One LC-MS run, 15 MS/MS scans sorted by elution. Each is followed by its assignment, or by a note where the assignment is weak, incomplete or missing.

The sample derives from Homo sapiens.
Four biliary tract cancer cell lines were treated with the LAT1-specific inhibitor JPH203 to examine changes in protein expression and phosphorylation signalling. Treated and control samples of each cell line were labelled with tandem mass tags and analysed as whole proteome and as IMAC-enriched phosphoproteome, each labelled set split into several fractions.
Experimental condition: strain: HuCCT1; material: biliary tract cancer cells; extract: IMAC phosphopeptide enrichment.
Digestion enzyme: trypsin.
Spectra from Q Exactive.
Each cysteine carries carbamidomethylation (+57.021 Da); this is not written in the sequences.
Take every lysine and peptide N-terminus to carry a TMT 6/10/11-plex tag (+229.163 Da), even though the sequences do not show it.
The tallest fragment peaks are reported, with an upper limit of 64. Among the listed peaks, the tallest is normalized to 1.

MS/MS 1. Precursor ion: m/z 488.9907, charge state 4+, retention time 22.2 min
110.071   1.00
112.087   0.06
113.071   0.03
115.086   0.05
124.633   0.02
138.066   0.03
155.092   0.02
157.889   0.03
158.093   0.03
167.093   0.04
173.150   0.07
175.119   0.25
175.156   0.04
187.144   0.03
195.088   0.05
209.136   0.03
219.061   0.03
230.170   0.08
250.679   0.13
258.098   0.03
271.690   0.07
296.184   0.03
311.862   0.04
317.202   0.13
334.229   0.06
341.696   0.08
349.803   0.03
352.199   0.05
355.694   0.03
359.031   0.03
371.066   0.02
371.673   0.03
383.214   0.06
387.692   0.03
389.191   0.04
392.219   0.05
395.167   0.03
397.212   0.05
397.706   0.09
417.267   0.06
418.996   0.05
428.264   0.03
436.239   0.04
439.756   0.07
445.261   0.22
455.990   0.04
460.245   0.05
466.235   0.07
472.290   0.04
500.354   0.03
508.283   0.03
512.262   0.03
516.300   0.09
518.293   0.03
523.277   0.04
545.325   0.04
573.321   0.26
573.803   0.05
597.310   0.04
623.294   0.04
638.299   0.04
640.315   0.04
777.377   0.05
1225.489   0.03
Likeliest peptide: SQAGHTLHHQES[Phospho]RR
Reliability: probable, 95%
Runners-up: none close
Stretches of unproven order: T6-R13
Fragment assignments: 175.119 = y1; 317.202 = b1; 445.261 = b2; 516.300 = b3; 573.321 = b4; 355.694 = b5++; 158.093 = y1-NH3; 466.235 = y7-H3PO4++; 397.212 = b6-H2O++; 397.706 = b6-NH3++; 417.267 = a2; 545.325 = a4; 167.093 = GH-CO internal; 195.088 = GH internal; 352.199 = HTL internal; 395.167 = HQE internal; 110.071 = imm. H; 112.087 = imm. R-NH3; 230.170 = whole tag

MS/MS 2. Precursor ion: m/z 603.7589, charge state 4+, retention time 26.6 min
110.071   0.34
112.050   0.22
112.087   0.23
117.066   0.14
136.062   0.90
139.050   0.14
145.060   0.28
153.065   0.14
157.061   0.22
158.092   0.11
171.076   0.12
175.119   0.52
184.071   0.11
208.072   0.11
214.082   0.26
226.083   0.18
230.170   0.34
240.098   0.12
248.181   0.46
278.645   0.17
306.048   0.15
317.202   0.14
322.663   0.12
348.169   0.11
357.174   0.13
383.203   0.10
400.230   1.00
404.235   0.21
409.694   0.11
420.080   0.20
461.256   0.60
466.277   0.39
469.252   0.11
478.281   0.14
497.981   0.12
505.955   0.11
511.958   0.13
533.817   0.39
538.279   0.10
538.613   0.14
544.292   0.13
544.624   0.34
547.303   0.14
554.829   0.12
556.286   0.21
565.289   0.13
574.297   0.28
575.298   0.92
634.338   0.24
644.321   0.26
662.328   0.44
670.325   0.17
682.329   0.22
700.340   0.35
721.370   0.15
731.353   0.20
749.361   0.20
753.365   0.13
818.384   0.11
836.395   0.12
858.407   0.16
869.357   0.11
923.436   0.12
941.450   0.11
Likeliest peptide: SSGNSSSSGSGSGSTSAGSSS[Phospho]PGAR
Reliability: probable, 90%
Runners-up: none close
Stretches of unproven order: G9-S16, A17-S21, P22-A24
Fragment assignments: 175.119 = y1; 400.230 = y4; 869.357 = y9; 317.202 = b1; 404.235 = b2; 461.256 = b3; 575.298 = b4; 662.328 = b5; 749.361 = b6; 836.395 = b7; 923.436 = b8; 158.092 = y1-NH3; 383.203 = y4-NH3; 469.252 = y5-H3PO4; 556.286 = y6-H3PO4; 278.645 = y6-H3PO4++; 700.340 = y8-H3PO4; 858.407 = y10-H3PO4; 644.321 = b5-H2O; 731.353 = b6-H2O; 818.384 = b7-H2O; 547.303 = a4; 634.338 = a5; 721.370 = a6; 117.066 = SG-CO internal; 145.060 = SG internal; 112.087 = imm. R-NH3; 230.170 = whole tag

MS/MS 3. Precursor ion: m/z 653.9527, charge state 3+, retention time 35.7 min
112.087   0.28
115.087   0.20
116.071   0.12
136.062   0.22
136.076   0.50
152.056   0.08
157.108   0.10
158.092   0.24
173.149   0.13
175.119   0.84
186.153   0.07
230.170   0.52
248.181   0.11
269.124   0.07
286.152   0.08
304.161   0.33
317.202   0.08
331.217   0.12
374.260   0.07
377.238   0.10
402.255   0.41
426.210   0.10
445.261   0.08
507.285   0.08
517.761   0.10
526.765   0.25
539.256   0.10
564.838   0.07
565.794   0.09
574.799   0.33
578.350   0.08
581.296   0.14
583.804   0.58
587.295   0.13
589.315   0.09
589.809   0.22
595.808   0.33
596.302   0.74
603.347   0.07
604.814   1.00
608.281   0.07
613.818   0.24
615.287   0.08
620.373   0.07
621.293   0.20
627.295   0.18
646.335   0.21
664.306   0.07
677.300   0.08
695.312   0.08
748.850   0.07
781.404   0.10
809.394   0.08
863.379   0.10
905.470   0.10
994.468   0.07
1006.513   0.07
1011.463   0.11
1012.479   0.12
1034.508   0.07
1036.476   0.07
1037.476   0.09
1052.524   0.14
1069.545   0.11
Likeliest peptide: SQSGGYSDRSS[Phospho]GGSYR
Reliability: favoured, 75%
Runners-up: SQSGGYSDRS[Phospho]SGGSYR (outside chance, 20%)
These differ only in where the modification sits.
Fragment assignments, taking the likeliest candidate: 175.119 = y1; 539.256 = y5; 317.202 = b1; 445.261 = b2; 589.315 = b4; 646.335 = b5; 809.394 = b6; 1011.463 = b8; 157.108 = y1-H2O; 158.092 = y1-NH3; 608.281 = y6-H3PO4; 695.312 = y7-H3PO4; 426.210 = y8-H3PO4++; 781.404 = a6; 621.293 = prec-H3PO4+++; 112.087 = imm. R-NH3; 136.076 = imm. Y; 230.170 = whole tag

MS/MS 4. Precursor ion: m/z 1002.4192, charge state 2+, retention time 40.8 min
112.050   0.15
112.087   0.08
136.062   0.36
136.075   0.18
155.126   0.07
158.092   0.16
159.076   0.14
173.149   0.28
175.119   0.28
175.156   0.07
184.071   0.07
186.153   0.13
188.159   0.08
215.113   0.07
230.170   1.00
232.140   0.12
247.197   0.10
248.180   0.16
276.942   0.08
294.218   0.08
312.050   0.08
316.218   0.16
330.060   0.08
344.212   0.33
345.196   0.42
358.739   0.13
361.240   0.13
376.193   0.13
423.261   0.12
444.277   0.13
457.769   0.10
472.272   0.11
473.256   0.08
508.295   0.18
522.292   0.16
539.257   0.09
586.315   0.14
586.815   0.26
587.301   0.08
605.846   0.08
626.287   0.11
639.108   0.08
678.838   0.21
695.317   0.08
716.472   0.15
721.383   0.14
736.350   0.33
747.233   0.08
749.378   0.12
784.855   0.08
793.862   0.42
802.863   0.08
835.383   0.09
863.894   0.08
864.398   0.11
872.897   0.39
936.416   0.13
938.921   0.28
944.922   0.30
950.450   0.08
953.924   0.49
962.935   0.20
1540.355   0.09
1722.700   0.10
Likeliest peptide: NQGGYGGSSSSS[Phospho]SYGSGR
Reliability: uncertain, 55%
Runners-up: NQGGYGGSS[Phospho]SSSSYGSGR (outside chance, 15%); NQGGYGGSSS[Phospho]SSSYGSGR (outside chance, 15%); NQGGYGGSSSS[Phospho]SSYGSGR (outside chance, 10%)
These differ only in where the modification sits.
Fragment assignments, taking the likeliest candidate: 175.119 = y1; 232.140 = y2; 376.193 = y4; 539.257 = y5; 626.287 = y6; 344.212 = b1; 472.272 = b2; 586.315 = b4; 749.378 = b5; 950.450 = b8; 158.092 = y1-NH3; 215.113 = y2-NH3; 316.218 = a1; 444.277 = a2; 721.383 = a5; 112.087 = imm. R-NH3; 136.075 = imm. Y; 230.170 = whole tag

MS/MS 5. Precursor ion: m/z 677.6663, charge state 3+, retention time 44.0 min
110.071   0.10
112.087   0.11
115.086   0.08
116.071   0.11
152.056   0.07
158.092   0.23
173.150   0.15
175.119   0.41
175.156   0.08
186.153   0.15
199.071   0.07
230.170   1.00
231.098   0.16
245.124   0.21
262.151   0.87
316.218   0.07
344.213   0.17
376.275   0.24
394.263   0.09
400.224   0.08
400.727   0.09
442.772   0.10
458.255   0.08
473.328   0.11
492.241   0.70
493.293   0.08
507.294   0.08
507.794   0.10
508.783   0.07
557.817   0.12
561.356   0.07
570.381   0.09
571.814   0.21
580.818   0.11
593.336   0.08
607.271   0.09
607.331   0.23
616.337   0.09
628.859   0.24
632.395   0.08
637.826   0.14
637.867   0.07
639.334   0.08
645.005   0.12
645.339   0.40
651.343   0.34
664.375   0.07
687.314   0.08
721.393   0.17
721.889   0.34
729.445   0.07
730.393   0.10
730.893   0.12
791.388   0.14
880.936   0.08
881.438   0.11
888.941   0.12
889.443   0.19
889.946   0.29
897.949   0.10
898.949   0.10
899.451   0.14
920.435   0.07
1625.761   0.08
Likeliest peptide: NNKS[Phospho]EEAIDTESR
Reliability: secure, 99%
Runners-up: none close
Stretches of unproven order: K3-E5, A7-I8, T10-E11
Fragment assignments: 175.119 = y1; 262.151 = y2; 492.241 = y4; 607.271 = y5; 791.388 = y7; 920.435 = y8; 344.213 = b1; 458.255 = b2; 158.092 = y1-NH3; 245.124 = y2-NH3; 442.772 = b4-H3PO4++; 507.294 = b5-H3PO4++; 571.814 = b6-H3PO4++; 607.331 = b7-H3PO4++; 721.393 = b9-H3PO4++; 316.218 = a1; 645.005 = prec-H3PO4+++; 112.087 = imm. R-NH3; 230.170 = whole tag; 507.794 = b5-H3PO4++ M+1

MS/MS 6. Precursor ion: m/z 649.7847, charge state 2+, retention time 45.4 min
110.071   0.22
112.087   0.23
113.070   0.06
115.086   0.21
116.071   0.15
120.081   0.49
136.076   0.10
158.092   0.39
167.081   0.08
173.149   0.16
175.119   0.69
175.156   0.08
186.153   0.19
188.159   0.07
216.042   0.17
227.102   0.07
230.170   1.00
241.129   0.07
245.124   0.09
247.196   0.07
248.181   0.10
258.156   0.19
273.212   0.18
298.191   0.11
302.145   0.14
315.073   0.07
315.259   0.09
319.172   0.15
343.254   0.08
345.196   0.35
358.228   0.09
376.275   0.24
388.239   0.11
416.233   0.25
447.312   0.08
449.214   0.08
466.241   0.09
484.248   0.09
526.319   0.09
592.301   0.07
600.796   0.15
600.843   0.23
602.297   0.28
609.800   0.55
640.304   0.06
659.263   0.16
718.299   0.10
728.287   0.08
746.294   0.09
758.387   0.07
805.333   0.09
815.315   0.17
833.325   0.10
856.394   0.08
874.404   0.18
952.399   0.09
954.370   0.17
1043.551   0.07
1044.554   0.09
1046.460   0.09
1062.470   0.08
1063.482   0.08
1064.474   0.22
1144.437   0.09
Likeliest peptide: DAY[Phospho]SSFGSR
Reliability: secure, 99%
Runners-up: none close
Stretches of unproven order: G7-S8
Fragment assignments: 175.119 = y1; 319.172 = y3; 466.241 = y4; 640.304 = y6; 954.370 = y8; 345.196 = b1; 416.233 = b2; 659.263 = b3; 746.294 = b4; 833.325 = b5; 158.092 = y1-NH3; 245.124 = y2-NH3; 302.145 = y3-NH3; 449.214 = y4-NH3; 728.287 = b4-H2O; 815.315 = b5-H2O; 388.239 = a2; 718.299 = a4; 805.333 = a5; 600.796 = prec-H3PO4++; 112.087 = imm. R-NH3; 120.081 = imm. F; 136.076 = imm. Y; 216.042 = imm. Y(ph); 230.170 = whole tag

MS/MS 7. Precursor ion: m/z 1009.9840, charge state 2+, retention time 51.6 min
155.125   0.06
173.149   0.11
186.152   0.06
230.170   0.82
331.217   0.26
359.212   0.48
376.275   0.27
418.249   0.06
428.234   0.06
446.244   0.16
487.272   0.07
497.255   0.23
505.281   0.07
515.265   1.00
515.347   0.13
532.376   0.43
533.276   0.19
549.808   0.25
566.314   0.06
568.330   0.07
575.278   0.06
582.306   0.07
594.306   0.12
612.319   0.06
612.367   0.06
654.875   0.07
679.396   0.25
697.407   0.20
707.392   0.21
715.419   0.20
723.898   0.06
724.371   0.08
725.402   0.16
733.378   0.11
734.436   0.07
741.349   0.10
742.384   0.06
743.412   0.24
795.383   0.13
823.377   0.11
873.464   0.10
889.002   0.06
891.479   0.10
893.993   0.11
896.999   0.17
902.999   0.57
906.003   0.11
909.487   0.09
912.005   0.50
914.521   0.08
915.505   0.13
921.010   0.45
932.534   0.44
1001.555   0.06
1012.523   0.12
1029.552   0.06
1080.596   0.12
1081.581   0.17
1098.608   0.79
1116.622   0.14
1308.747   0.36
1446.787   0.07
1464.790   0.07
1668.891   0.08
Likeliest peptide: ESS[Phospho]PIPS[Phospho]PTSDRK
Reliability: secure, 98%
Runners-up: none close
Stretches of unproven order: S3-I5, P6-S7, P8-T9, S10-D11
Fragment assignments: 376.275 = y1; 532.376 = y2; 734.436 = y4; 932.534 = y6; 359.212 = b1; 446.244 = b2; 823.377 = b5; 515.347 = y2-NH3; 914.521 = y6-H2O; 915.505 = y6-NH3; 1001.555 = y7-H3PO4; 1098.608 = y8-H3PO4; 549.808 = y8-H3PO4++; 1308.747 = y10-H3PO4; 654.875 = y10-H3PO4++; 428.234 = b2-H2O; 515.265 = b3-H3PO4; 612.319 = b4-H3PO4; 725.402 = b5-H3PO4; 331.217 = a1; 418.249 = a2; 795.383 = a5; 230.170 = whole tag

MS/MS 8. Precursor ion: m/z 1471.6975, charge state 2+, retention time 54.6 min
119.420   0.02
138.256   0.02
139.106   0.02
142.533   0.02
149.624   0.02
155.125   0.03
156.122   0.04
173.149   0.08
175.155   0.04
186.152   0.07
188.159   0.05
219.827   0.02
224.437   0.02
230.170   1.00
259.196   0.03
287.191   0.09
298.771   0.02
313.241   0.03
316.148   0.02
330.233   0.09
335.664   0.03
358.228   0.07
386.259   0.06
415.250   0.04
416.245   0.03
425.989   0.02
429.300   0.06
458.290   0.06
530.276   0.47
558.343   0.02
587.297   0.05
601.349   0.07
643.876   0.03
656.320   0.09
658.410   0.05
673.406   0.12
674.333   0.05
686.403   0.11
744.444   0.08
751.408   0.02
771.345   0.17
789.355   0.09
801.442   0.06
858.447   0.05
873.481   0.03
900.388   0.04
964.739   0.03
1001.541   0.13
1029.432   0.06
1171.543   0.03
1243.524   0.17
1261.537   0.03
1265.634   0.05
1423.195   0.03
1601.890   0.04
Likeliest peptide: GAGDGS[Phospho]DEEVDGKADGAEAKPAE
Reliability: secure, 99%
Runners-up: none close
Stretches of unproven order: S6-D11, G12-D15, G16-A17, P21-E23
Fragment assignments: 316.148 = y3; 673.406 = y4; 744.444 = y5; 873.481 = y6; 1001.541 = y8; 1601.890 = y12; 801.442 = y12++; 287.191 = b1; 358.228 = b2; 415.250 = b3; 530.276 = b4; 587.297 = b5; 656.320 = b6-H3PO4; 771.345 = b7-H3PO4; 900.388 = b8-H3PO4; 1029.432 = b9-H3PO4; 1243.524 = b11-H3PO4; 259.196 = a1; 330.233 = a2; 429.300 = KA internal; 558.343 = EAK internal; 601.349 = DGKA internal; 230.170 = whole tag

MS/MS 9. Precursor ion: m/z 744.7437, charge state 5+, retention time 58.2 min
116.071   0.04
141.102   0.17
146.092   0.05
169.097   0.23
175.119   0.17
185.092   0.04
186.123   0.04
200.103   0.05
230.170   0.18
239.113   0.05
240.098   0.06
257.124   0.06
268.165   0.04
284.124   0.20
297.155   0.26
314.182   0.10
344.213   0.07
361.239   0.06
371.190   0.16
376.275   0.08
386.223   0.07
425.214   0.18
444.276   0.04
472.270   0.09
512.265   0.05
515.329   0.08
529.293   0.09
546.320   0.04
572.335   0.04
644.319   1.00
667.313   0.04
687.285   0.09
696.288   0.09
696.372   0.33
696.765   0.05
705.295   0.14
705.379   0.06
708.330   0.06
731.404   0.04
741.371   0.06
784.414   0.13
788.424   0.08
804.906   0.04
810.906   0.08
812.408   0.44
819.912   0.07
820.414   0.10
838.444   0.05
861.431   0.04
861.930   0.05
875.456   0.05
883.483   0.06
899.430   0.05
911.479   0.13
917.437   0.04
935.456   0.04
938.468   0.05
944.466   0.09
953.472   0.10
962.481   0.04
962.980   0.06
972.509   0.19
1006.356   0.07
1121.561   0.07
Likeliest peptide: GGQGDPAVPAQQPADPST[Phospho]PERQSS[Phospho]PSGSEQLVR
Reliability: uncertain, 55%
Runners-up: GGQGDPAVPAQQPADPS[Phospho]TPERQSS[Phospho]PSGSEQLVR (outside chance, 15%); GGQGDPAVPAQQPADPST[Phospho]PERQS[Phospho]SPSGSEQLVR (outside chance, 10%); other (outside chance, 20%)
These differ only in where the modification sits.
Fragment assignments, taking the likeliest candidate: 175.119 = y1; 515.329 = y4; 731.404 = y6; 788.424 = y7; 875.456 = y8; 972.509 = y9; 344.213 = b2; 472.270 = b3; 529.293 = b4; 644.319 = b5; 741.371 = b6; 812.408 = b7; 911.479 = b8; 819.912 = y15-H3PO4++; 512.265 = b4-NH3; 444.276 = a3; 784.414 = a7; 883.483 = a8; 268.165 = PAV internal; 284.124 = DPA internal; 297.155 = PAQ internal; 371.190 = EQL internal; 425.214 = PAQQ internal; 230.170 = whole tag; 820.414 = y15-H3PO4++ M+1

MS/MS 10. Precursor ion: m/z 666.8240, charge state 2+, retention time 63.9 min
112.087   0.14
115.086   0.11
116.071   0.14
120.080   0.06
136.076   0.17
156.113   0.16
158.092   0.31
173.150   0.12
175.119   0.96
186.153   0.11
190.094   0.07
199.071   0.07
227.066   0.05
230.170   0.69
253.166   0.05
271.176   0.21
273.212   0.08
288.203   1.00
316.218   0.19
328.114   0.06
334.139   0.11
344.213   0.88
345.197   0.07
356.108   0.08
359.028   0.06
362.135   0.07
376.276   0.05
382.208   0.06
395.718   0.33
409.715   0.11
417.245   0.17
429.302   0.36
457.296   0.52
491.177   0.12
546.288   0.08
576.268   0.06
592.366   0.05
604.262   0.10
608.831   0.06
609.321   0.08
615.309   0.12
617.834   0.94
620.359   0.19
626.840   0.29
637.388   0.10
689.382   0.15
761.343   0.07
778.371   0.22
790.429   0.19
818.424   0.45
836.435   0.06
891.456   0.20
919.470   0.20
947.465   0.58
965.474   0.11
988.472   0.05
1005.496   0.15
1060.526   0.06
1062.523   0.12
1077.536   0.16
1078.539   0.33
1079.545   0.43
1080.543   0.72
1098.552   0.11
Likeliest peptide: NIYS[Phospho]EELR
Reliability: secure, 99%
Runners-up: none close
Stretches of unproven order: none
Fragment assignments: 175.119 = y1; 288.203 = y2; 417.245 = y3; 546.288 = y4; 344.213 = b1; 457.296 = b2; 620.359 = b3; 158.092 = y1-NH3; 271.176 = y2-NH3; 615.309 = y5-H3PO4; 778.371 = y6-H3PO4; 891.456 = y7-H3PO4; 689.382 = b4-H3PO4; 818.424 = b5-H3PO4; 947.465 = b6-H3PO4; 316.218 = a1; 429.302 = a2; 592.366 = a3; 617.834 = prec-H3PO4++; 112.087 = imm. R-NH3; 136.076 = imm. Y; 230.170 = whole tag

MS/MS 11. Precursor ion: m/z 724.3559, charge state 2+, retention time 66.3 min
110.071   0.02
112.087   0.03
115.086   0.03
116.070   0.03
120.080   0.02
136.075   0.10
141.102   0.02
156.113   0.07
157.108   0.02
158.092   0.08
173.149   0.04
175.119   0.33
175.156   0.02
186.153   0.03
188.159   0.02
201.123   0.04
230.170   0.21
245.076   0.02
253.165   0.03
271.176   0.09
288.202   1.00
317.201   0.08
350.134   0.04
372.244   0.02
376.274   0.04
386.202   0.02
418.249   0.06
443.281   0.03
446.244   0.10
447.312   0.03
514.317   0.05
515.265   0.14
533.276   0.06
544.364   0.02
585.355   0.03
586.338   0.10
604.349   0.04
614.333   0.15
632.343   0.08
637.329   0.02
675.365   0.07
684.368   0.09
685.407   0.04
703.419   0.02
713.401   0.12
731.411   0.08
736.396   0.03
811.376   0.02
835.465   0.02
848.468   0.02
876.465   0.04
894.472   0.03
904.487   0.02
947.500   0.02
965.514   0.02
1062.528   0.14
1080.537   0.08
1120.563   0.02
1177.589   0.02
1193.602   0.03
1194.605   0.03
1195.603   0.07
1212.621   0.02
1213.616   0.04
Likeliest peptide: SES[Phospho]VVYADIR
Reliability: secure, 99%
Runners-up: none close
Stretches of unproven order: Y6-D8
Fragment assignments: 175.119 = y1; 288.202 = y2; 637.329 = y5; 736.396 = y6; 835.465 = y7; 317.201 = b1; 446.244 = b2; 811.376 = b5; 157.108 = y1-H2O; 158.092 = y1-NH3; 271.176 = y2-NH3; 386.202 = y3-NH3; 904.487 = y8-H3PO4; 515.265 = b3-H3PO4; 614.333 = b4-H3PO4; 713.401 = b5-H3PO4; 876.465 = b6-H3PO4; 947.500 = b7-H3PO4; 1062.528 = b8-H3PO4; 418.249 = a2; 675.365 = prec-H3PO4++; 350.134 = YAD internal; 112.087 = imm. R-NH3; 136.075 = imm. Y; 230.170 = whole tag

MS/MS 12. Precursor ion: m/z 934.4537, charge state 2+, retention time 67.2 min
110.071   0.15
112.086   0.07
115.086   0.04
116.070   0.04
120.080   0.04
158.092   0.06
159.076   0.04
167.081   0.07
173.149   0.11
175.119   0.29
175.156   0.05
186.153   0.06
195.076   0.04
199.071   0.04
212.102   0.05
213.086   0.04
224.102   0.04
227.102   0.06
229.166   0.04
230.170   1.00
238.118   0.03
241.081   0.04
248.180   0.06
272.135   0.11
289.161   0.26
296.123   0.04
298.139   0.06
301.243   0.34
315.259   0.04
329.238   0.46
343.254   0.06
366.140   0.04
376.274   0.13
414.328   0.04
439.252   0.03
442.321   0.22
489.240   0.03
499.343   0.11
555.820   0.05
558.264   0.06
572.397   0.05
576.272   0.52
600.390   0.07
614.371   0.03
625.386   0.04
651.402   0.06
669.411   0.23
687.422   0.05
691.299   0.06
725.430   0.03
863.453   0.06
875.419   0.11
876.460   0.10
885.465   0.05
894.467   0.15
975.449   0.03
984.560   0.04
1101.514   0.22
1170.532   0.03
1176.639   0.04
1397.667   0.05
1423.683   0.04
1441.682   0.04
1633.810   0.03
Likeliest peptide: VLGTS[Phospho]PEAIDSAENR
Reliability: secure, 99%
Runners-up: none close
Stretches of unproven order: P6-E7, A8-I9, A12-E13
Fragment assignments: 175.119 = y1; 289.161 = y2; 489.240 = y4; 576.272 = y5; 691.299 = y6; 875.419 = y8; 1101.514 = y10; 329.238 = b1; 442.321 = b2; 499.343 = b3; 600.390 = b4; 158.092 = y1-NH3; 272.135 = y2-NH3; 558.264 = y5-H2O; 1170.532 = y11-H3PO4; 1441.682 = y14-H3PO4; 669.411 = b5-H3PO4; 301.243 = a1; 414.328 = a2; 572.397 = a4; 885.465 = prec-H3PO4++; 159.076 = GT internal; 227.102 = PE internal; 298.139 = PEA internal; 112.086 = imm. R-NH3; 230.170 = whole tag

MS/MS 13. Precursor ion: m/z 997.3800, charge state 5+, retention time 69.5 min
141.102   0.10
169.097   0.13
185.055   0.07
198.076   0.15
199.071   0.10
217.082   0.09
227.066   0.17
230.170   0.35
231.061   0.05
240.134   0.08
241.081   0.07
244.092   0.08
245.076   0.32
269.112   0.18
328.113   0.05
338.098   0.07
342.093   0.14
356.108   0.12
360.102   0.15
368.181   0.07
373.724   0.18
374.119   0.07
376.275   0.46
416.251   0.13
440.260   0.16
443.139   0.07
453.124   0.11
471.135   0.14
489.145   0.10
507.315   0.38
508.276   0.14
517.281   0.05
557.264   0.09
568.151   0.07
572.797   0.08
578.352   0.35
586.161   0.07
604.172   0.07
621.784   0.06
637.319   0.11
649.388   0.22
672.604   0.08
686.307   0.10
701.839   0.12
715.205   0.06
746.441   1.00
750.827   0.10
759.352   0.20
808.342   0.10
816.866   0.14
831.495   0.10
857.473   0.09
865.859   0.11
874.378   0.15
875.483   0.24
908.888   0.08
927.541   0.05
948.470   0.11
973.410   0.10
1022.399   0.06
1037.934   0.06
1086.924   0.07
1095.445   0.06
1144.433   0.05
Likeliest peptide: KEDS[Phospho]DEEEDDDS[Phospho]EEDEEDDEDEDEDEDEIEP[Oxidation]AAMK
Reliability: probable, 90%
Runners-up: none close
Stretches of unproven order: K1-D3, S4-D5, D11-P31
Fragment assignments: 376.275 = y1; 507.315 = y2; 578.352 = y3; 649.388 = y4; 831.495 = b3; 416.251 = b3++; 557.264 = b5++; 621.784 = b6++; 686.307 = b7++; 750.827 = b8++; 808.342 = b9++; 865.859 = b10++; 508.276 = b5-H3PO4++; 572.797 = b6-H3PO4++; 637.319 = b7-H3PO4++; 701.839 = b8-H3PO4++; 759.352 = b9-H3PO4++; 816.866 = b10-H3PO4++; 874.378 = b11-H3PO4++; 1022.399 = b13-H3PO4++; 1086.924 = b14-H3PO4++; 1144.433 = b15-H3PO4++; 342.093 = EDD-H2O internal; 356.108 = DEE-H2O internal; 360.102 = EDD internal; 374.119 = DEE internal; 489.145 = EEDD internal; 230.170 = whole tag

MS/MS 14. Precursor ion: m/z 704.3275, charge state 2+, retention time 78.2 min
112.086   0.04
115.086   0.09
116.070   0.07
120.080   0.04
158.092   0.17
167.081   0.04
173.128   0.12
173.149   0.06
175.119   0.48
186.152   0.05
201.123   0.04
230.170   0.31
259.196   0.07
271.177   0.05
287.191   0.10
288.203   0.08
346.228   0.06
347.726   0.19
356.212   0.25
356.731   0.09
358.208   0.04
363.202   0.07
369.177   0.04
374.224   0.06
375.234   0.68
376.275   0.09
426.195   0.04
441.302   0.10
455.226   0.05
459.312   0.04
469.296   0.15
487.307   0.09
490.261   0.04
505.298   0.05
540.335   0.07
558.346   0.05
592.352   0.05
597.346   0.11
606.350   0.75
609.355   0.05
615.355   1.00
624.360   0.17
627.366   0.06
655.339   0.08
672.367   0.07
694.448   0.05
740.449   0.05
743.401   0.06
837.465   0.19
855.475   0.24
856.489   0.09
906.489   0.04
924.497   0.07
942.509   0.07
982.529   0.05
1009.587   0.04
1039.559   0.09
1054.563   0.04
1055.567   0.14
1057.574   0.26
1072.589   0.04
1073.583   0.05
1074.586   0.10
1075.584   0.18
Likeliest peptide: GS[Phospho]LAS[Phospho]LDSLR
Reliability: uncertain, 55%
Runners-up: GS[Phospho]LASLDS[Phospho]LR (uncertain, 40%)
These differ only in where the modification sits.
Fragment assignments, taking the likeliest candidate: 175.119 = y1; 288.203 = y2; 375.234 = y3; 490.261 = y4; 287.191 = b1; 158.092 = y1-NH3; 271.177 = y2-NH3; 358.208 = y3-NH3; 672.367 = y6-H3PO4; 743.401 = y7-H3PO4; 856.489 = y8-H3PO4; 356.212 = b2-H3PO4; 469.296 = b3-H3PO4; 540.335 = b4-H3PO4; 259.196 = a1; 426.195 = a2; 655.339 = prec-H3PO4++; 112.086 = imm. R-NH3; 230.170 = whole tag

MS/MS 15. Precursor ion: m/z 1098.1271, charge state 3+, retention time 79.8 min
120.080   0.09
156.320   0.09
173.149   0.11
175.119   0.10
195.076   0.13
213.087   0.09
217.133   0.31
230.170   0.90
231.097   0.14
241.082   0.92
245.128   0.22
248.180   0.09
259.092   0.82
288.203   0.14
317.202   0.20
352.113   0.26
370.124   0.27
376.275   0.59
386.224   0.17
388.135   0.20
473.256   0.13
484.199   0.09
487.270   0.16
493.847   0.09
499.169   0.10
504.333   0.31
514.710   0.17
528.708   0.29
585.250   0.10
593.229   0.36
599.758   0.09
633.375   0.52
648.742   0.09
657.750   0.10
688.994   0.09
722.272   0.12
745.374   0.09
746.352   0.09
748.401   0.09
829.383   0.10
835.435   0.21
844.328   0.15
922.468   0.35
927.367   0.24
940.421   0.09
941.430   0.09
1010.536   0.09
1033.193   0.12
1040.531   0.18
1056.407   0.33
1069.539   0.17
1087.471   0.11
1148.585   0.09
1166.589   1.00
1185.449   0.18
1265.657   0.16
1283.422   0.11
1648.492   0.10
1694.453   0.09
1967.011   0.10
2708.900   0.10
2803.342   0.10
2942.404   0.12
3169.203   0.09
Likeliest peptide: SS[Phospho]TSGDT[Phospho]EEEEEEEVVPFSSDEQK
Reliability: probable, 85%
Runners-up: S[Phospho]STSGDT[Phospho]EEEEEEEVVPFSSDEQK (outside chance, 10%)
These differ only in where the modification sits.
Stretches of unproven order: S4-D6, T7-E9, E10-V15
Fragment assignments, taking the likeliest candidate: 376.275 = y1; 504.333 = y2; 633.375 = y3; 748.401 = y4; 835.435 = y5; 922.468 = y6; 1069.539 = y7; 1166.589 = y8; 1265.657 = y9; 317.202 = b1; 484.199 = b2; 585.250 = b3; 844.328 = b6; 1283.422 = b9; 1148.585 = y8-H2O; 386.224 = b2-H3PO4; 487.270 = b3-H3PO4; 746.352 = b6-H3PO4; 927.367 = b7-H3PO4; 1056.407 = b8-H3PO4; 1185.449 = b9-H3PO4; 217.133 = PF-CO internal; 231.097 = EE-CO internal; 241.082 = EE-H2O internal; 245.128 = PF internal; 259.092 = EE internal; 370.124 = EEE-H2O internal; 388.135 = EEE internal; 120.080 = imm. F; 230.170 = whole tag